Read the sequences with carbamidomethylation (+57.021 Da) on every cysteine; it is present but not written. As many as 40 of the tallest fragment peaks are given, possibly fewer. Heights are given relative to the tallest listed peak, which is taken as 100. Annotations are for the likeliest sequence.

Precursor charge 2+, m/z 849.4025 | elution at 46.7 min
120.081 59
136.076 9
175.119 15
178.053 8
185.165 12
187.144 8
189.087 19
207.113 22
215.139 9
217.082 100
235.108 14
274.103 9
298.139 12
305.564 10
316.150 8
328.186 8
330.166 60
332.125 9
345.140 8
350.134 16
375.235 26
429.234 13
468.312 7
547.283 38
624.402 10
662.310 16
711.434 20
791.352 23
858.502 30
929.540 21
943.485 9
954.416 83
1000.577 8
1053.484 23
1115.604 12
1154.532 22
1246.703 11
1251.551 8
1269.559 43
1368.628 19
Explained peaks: 175.119 is y1, 375.235 is y3, 547.283 is y5, 662.310 is y6, 791.352 is y7, 954.416 is y8, 1053.484 is y9, 1154.532 is y10, 1269.559 is y11, 1368.628 is y12, 217.082 is b2, 330.166 is b3, 429.234 is b4, 1251.551 is y11-H2O, 189.087 is a2, 298.139 is int VDT-H2O, 316.150 is int VDT, 328.186 is int IVD, 136.076 is immonium Y
Best match: SEIVDTVYEDGDSIR
Reliability: strong, 90%
Lower-ranked matches: nothing close
Mods: none; Elemental formula: C71H112N18O30; Precursor error: +6.6 ppm; Explained intensity: 64%; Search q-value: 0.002; Protein: Collagen alpha-3(VI) chain (Col6a3, E9PWQ3); Residues: 1660-1674; Observed mass: 1696.790 Da; Specificity: one end was not made by the enzyme; Stretches of unproven order: S1-E2, G11-D12, S13-I14

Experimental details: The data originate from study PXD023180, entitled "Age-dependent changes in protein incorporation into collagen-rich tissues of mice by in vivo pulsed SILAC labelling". The sample was obtained from Mus musculus. The peptides come from proteins digested with trypsin. Which fragmentation method? HCD.